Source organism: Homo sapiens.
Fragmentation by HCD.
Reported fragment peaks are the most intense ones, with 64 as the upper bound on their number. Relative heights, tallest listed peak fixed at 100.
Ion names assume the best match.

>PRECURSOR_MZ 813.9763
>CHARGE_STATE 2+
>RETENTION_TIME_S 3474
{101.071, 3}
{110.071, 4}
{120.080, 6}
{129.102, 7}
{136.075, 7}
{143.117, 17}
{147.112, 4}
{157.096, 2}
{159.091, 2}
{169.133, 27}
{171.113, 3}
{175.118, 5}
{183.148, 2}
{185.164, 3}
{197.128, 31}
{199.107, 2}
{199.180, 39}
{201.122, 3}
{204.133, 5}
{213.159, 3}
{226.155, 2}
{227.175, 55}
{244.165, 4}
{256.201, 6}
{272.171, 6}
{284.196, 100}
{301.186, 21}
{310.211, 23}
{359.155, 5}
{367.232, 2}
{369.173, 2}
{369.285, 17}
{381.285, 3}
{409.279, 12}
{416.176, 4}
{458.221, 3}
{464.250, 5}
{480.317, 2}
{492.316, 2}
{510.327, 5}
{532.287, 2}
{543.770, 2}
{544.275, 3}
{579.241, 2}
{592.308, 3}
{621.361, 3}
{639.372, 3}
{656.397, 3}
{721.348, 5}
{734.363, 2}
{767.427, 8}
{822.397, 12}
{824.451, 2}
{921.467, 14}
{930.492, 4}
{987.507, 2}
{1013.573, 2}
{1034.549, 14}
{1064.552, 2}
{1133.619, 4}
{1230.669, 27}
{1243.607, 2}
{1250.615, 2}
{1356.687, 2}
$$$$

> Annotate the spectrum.
204.133: y2 +KG
301.186: y3 +P
464.250: y4 +Y
592.308: y5 +Q
721.348: y6 +E
822.397: y7 +T
921.467: y8 +V
1034.549: y9 +I
1133.619: y10 +V
1230.669: y11 +P
227.175: b2 +IL
284.196: b3 +G
199.180: a2
256.201: a3
143.117: internal-LG-CO
169.133: internal-PV-CO
171.113: internal-LG
185.164: internal-VI-CO
197.128: internal-PV
201.122: internal-VT
213.159: internal-VI
226.155: internal-PK
310.211: internal-IPV
359.155: internal-TEQ
367.232: internal-GIPV
409.279: internal-PVIV
458.221: internal-VTEQ
510.327: internal-PVIVT
639.372: internal-PVIVTE
101.071: Imm-Q
136.075: Imm-Y

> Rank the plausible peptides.
1) ILGIPVIVTEQYPKG	0.99

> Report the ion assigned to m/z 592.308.
At m/z 592.308 the ion is y5, which denotes the last 5 residues (QYPKG), charge 1+.

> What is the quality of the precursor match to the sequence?
By calculation the m/z is 813.9769, which means an error of -0.7 ppm.

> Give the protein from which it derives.
Isochorismatase domain-containing protein 1 (ISOC1, Q96CN7), residues 149 to 163.